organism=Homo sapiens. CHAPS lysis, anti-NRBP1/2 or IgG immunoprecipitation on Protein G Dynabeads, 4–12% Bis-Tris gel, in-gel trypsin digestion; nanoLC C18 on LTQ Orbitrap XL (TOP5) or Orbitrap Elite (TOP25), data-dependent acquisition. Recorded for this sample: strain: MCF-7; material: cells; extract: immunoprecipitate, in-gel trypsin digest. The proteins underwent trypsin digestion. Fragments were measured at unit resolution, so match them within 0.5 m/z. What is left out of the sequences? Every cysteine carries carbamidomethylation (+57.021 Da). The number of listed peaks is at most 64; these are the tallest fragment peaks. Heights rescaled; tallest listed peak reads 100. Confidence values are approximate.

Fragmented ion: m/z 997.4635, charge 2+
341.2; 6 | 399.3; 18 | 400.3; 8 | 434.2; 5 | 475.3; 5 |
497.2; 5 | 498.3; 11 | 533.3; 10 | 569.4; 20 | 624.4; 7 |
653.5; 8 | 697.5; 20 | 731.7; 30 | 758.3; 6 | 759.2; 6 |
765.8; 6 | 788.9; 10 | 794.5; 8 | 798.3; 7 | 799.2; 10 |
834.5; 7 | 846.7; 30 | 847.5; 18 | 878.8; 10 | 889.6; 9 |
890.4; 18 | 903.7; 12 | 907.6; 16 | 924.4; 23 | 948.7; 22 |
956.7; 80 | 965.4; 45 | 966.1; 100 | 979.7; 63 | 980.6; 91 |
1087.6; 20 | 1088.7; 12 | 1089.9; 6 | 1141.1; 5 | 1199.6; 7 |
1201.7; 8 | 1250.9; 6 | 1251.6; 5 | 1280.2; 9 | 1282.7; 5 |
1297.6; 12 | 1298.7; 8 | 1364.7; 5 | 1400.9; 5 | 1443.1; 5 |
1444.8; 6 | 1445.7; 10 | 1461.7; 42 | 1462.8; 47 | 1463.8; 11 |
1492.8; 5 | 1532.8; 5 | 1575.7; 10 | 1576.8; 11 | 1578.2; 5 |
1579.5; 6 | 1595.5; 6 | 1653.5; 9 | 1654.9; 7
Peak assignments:
y3 +SHR: 399.3
y5 +GI: 569.4
y6 +Q: 697.5
y8 +NL: 924.4
y9 +Y: 1087.6
y11 +NY: 1364.7
y12 +P: 1461.7
y12^2: 731.7
y13 +N: 1575.7
b4: 533.3
b10: 1297.6
y12-17: 1444.8
b7-18: 889.6
b7-17: 890.4
b7 or y8-17: 907.6
y9 13C: 1088.7
b10 13C: 1298.7
y12 13C: 1462.8
y13 13C: 1576.8
Putative IDs:
  [+42.0106]-M[+15.9949]TQNPNYYNLQGISHR (0.75)
  something else (0.25)
Neutral mass: 1992.912 Da